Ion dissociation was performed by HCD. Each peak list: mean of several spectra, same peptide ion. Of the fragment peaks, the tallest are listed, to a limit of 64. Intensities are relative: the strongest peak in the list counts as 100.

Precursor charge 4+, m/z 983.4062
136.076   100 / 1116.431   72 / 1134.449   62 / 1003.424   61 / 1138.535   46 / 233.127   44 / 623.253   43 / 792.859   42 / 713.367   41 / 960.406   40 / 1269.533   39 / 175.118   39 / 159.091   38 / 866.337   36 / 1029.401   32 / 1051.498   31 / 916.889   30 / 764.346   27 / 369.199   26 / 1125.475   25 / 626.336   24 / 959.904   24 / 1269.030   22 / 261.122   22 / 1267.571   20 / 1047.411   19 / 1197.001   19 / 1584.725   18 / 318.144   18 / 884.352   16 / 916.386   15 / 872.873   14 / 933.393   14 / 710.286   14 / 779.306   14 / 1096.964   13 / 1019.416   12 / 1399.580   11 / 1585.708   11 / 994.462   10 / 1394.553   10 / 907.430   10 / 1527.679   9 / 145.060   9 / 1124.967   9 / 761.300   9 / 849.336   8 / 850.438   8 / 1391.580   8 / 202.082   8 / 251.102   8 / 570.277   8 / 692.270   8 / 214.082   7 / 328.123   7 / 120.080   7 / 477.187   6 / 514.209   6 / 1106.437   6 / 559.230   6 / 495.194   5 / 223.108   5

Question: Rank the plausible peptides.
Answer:
#1 (+42.01)-HGSGSGQSSSYGPYGSGSGWSSSC(+57.02)GPYESGSGHSSGLGHR [high, 99%]

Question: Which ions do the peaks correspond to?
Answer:
ion	m/z
y1	175.118
y3	369.199
y6	626.336
y7	713.367
y8	850.438
y9	907.430
y10	994.462
y11	1051.498
y12	1138.535
y13	1267.571
y15	1527.679
y15++	764.346
y16	1584.725
y16++	792.859
y17++	872.873
y18++	916.386
y19++	959.904
y20++	1003.424
y22++	1124.967
y24++	1197.001
y26++	1269.030
b12	1134.449
b14	1394.553
y4-NH3++	233.127
b12-H2O	1116.431
b16-NH3++	761.300
a12	1106.437
int. GS	145.060
int. GSG	202.082
int. SY-CO	223.108
int. SY	251.102
int. PY	261.122
int. YGP	318.144
imm Y	136.076
imm W	159.091
y18++ isotope	916.889
y19++ isotope	960.406
y26++ isotope	1269.533
y16 isotope	1585.708

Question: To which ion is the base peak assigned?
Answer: m/z 136.076 corresponds to imm Y, i.e. the immonium ion of tyrosine.